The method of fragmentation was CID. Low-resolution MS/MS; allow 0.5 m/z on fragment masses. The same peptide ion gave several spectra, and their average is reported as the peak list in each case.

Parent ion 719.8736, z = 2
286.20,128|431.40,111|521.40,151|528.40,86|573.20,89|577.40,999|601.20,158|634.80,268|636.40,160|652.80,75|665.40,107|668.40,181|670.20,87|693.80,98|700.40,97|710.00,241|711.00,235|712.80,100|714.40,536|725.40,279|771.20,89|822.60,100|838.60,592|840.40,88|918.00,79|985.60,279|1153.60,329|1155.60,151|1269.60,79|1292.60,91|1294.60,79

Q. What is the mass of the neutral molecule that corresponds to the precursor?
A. By the relation M = (m/z − 1.00728) × 2, M is 1437.733 Da.

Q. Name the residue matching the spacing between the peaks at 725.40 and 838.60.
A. The residue matching the gap of 113.20 is leucine or isoleucine (L/I), residue mass 113.08.

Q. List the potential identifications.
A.
* VADPAFIGFC[Carbamidomethyl]TLK (0.99)

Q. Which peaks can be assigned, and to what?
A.
286.20: b3
521.40: y4
577.40: y10^2
601.20: b6
634.80: y11^2
668.40: y5
714.40: b7
725.40: y6
771.20: b8
838.60: y7
985.60: y8
1153.60: y10
1292.60: b12

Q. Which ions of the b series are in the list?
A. b3, b6, b7, b8 and b12.